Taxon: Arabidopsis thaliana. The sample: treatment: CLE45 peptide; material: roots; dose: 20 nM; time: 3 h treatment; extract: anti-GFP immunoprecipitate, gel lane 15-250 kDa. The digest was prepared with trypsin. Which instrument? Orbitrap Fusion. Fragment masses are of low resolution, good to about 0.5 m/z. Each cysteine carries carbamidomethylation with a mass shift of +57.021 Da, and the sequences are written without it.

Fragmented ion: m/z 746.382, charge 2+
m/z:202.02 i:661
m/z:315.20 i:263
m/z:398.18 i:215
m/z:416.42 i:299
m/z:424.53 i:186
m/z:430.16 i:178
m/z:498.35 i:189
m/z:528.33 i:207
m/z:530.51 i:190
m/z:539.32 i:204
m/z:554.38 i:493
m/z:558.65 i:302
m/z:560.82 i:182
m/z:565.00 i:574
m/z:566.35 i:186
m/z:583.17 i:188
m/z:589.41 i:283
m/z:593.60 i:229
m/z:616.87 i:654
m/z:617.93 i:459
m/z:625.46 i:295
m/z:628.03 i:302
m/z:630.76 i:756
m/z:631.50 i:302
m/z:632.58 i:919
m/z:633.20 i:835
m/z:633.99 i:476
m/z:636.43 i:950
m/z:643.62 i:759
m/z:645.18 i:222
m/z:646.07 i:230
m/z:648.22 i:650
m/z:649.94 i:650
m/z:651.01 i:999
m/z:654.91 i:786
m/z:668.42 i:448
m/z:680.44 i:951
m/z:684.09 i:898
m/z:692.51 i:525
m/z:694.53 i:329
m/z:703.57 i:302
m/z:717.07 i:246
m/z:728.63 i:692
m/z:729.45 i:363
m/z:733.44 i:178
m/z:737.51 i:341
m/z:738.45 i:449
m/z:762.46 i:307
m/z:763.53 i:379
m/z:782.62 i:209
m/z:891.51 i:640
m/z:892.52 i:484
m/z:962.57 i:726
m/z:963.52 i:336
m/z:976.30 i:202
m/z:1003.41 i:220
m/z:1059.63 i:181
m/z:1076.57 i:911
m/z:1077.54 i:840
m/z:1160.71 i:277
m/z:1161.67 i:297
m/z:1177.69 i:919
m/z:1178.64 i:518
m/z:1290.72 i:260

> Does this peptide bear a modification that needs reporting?
No modification to report.

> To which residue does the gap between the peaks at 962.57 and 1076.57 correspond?
The interval measures 114.00 and matches asparagine (N), residue mass 114.04.

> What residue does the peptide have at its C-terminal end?
It is lysine (K).

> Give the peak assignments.
y3 +LRK	416.42
y4 +N	530.51
y5 +T	631.50
y6 +M	762.46
y7 +E	891.51
y8 +A	962.57
y9 +N	1076.57
y10 +T	1177.69
y10 2+	589.41
y11 +L	1290.72
y11 2+	646.07
b2 +SN	202.02
b3 +L	315.20
y10-NH3	1160.71
b4-H2O	398.18
y9-NH3 or b10-NH3	1059.63
parent-H2O 2+	737.51
y8 iso1	963.52
y10 iso1	1178.64

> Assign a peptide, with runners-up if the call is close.
SNLTNAEMTNLRK
Estimated confidence: confident, 99%

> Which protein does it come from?
CRS1 / YhbY (CRM) domain-containing protein (EMB1865, Q9LS51), residues 440 to 452; it is shared, with other genes numbering 2.

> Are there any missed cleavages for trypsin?
The chain stayed uncut after R12, which makes 1.

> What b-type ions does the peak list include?
b2 and b3.